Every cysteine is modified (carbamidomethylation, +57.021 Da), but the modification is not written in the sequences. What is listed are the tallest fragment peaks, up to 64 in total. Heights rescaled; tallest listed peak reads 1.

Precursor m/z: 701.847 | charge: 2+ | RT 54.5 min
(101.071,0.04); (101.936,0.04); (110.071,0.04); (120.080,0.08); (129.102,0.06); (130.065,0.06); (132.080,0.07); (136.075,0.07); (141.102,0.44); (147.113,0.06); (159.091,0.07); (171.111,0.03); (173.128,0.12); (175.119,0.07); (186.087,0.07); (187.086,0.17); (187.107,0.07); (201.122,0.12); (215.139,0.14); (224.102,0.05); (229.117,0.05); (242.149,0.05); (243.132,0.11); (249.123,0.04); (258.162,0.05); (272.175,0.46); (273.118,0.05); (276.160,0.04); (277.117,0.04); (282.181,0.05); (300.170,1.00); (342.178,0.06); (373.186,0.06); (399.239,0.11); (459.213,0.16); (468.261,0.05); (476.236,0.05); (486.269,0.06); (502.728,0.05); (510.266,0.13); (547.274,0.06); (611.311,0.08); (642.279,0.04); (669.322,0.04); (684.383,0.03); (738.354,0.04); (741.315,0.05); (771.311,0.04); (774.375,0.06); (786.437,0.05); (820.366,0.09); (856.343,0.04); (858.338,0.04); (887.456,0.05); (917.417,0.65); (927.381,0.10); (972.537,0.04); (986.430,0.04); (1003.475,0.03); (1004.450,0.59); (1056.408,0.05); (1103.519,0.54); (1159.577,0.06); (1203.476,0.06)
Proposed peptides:
  LWVSPGSEAAEEK	confident, 99%
PTMs: none
Calculated monoisotopic mass: 1401.6776 Da
Share of listed intensity explained: 57%
Bonds covered: 7 of 12
Measured neutral mass: 1401.679 Da
Stretches of unproven order: L1-W2, G6-E8, A10-E12
Fragment ions: b2 at 300.17 | y9 at 917.42 | y10 at 1004.45 | y11 at 1103.52 | a2 at 272.18 | y9++ at 459.21 | b3 at 399.24 | y8 at 820.37 | internal-VS at 187.11 | immonium W at 159.09 | y5 at 547.27 | b4 at 486.27 | y1 at 147.11 | internal-WVS at 373.19 | y1-H2O at 129.10 | b4-H2O at 468.26 | y4 at 476.24 | y10++ at 502.73

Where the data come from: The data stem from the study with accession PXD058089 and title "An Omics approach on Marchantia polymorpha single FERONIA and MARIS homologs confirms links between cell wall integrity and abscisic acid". The sample analysed here came from Marchantia polymorpha. Conditions of this sample: run type: fraction series; material: thallus with rhizoids; pooled conditions: Tak-1, Tak-2, Mpfer-1, Mpmri-1; extract: strong cation exchange fractionation; fraction: SCX fraction 5. Proteolysis: trypsin. The peptide ions were fragmented by HCD; the mass spectrometer was Q Exactive Plus.